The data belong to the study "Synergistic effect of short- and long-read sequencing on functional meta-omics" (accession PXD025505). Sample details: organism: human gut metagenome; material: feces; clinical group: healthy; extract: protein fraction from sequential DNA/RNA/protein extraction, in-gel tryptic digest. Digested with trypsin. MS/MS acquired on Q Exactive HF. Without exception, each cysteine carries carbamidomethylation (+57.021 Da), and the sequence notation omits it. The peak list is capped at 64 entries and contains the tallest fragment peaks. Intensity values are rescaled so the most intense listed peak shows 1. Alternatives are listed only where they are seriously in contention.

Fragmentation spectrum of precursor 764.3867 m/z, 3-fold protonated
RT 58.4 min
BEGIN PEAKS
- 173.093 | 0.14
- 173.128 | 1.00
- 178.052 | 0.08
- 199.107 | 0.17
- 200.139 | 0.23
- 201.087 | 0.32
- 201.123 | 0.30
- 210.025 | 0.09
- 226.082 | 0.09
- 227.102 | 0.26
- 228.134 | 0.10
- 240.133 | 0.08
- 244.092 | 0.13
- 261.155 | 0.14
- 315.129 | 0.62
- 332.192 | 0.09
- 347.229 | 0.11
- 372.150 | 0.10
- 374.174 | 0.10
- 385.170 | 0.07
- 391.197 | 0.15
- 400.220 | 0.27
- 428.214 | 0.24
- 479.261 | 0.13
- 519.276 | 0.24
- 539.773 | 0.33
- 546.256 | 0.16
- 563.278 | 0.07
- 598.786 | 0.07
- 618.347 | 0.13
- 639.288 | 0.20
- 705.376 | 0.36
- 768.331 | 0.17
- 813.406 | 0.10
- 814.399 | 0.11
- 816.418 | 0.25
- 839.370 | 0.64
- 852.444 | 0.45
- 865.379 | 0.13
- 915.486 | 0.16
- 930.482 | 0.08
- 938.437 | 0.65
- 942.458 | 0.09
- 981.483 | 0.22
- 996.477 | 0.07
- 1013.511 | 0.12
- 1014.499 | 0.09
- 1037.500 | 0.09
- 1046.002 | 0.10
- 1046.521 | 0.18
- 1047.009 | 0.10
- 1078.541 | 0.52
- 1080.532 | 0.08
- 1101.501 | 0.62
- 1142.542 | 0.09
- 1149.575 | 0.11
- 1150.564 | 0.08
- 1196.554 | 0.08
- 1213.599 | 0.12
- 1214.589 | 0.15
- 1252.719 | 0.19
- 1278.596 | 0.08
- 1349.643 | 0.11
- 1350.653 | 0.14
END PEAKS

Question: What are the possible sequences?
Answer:
#1 SIENEQLKAEAPEFSVGDTVK (high)

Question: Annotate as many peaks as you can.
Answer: 173.128 a2 | 201.123 b2 | 347.229 y3 | 372.150 internal NEQ | 391.197 internal FSVG | 400.220 internal KAEA | 519.276 y5 | 539.773 y10(2+) | 563.278 b10-NH3(2+) | 598.786 b11-NH3(2+) | 618.347 y6 | 705.376 y7 | 814.399 b7 | 852.444 y8 | 981.483 y9 | 1013.511 b9 | 1037.500 y19-NH3(2+) | 1046.002 y19(2+) | 1078.541 y10 | 1149.575 y11 | 1213.599 b11 | 1278.596 y12 | 1349.643 y13 | 1350.653 y13 isotope

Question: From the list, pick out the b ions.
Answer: b2, b7, b9 and b11.

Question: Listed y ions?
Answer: y3, y5, y6, y7, y8, y9, y10, y11, y12, y13 and y19.

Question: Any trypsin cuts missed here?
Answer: Yes: after K8 (1 in all).

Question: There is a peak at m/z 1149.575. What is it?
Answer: m/z 1149.575, ion y11, the last 11 residues (APEFSVGDTVK), charge 1+.